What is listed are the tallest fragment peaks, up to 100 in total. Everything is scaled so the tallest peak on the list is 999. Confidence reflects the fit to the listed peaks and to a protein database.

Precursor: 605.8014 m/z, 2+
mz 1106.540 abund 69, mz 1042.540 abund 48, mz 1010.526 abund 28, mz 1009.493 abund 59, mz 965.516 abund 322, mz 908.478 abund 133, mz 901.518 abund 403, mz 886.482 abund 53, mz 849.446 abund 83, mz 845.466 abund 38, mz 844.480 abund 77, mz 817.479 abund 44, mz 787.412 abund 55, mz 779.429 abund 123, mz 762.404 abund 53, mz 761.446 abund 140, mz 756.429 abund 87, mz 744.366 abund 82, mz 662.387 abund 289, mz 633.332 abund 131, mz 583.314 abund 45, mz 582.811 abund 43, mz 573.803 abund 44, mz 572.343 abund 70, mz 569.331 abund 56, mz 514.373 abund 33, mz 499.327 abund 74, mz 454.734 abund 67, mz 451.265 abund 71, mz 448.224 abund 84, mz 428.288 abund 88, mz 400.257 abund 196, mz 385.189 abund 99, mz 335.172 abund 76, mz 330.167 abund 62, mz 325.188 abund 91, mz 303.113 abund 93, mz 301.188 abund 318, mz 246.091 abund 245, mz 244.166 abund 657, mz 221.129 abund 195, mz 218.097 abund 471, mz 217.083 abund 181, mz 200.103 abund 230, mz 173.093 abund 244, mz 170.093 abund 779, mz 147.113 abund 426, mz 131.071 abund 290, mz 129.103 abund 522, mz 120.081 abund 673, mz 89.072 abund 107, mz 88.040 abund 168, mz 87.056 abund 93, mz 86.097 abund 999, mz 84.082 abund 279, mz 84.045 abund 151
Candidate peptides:
- NMGM(+15.99)VYVVGPK	very strong
PTMs: oxidation on M4; Formula: C53H87N13O15S2; Calculated mass: 1209.5886 Da; Cleavages seen: 8 of 10; Neutral mass: 1209.588 Da; Stretches of unproven order: N1-M2, M4-V5
Marked peaks: 84.082 K-NH3 immonium, 87.056 a(1), 129.103 y(1)-H2O, 147.113 y(1), 218.097 a(2), 244.166 y(2), 246.091 b(2), 301.188 y(3), 303.113 b(3), 400.257 y(4), 499.327 y(5), 573.803 precursor-CH4SO 2+, 662.387 y(6), 901.518 y(9)-CH4SO, 965.516 y(9)

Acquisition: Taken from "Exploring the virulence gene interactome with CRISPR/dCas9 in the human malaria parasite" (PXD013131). The sample was sourced from Plasmodium falciparum 3D7. The sample: strain: 3D7. The peptides come from proteins digested with trypsin. MS2 spectra: HCD, acquired on Q Exactive HF-X.